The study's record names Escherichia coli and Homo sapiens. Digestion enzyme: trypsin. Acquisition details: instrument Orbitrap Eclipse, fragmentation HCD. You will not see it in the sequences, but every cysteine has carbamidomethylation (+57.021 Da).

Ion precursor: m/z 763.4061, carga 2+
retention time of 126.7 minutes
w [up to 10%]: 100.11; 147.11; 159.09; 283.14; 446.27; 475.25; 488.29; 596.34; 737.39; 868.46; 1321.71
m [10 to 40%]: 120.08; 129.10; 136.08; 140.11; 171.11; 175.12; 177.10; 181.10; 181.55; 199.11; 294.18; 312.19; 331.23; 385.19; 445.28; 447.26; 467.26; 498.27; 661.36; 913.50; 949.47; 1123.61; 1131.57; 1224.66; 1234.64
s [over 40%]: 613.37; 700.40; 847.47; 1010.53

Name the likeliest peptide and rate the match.
GFPTIYFSPANK[Propionyl]K
Est. probability: 90%

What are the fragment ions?
120.08,imm. F
129.10,y(1)-H2O
136.08,imm. Y
147.11,y(1)
171.11,int. PT-CO
177.10,a(2)
181.10,int. PT-H2O
199.11,int. PT
283.14,int. PAN
294.18,int. PTI-H2O
312.19,int. PTI
331.23,y(2)
385.19,b(4)-H2O
445.28,y(3)
467.26,int. PANK[Propionyl]
475.25,int. PTIY
498.27,b(5)-H2O
596.34,y(5)-NH3
613.37,y(5)
661.36,y(11)++
700.40,y(6)
847.47,y(7)
1010.53,y(8)
1123.61,y(9)
1224.66,y(10)
1321.71,y(11)

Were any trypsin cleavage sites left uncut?
No site was missed.

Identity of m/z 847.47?
The peak at m/z 847.47 comes from y(7), that is, the last 7 residues (FSPANKK), charge 1+.

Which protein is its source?
Protein disulfide-isomerase A3 (PDIA3, P30101, Homo sapiens), residues 449 to 461.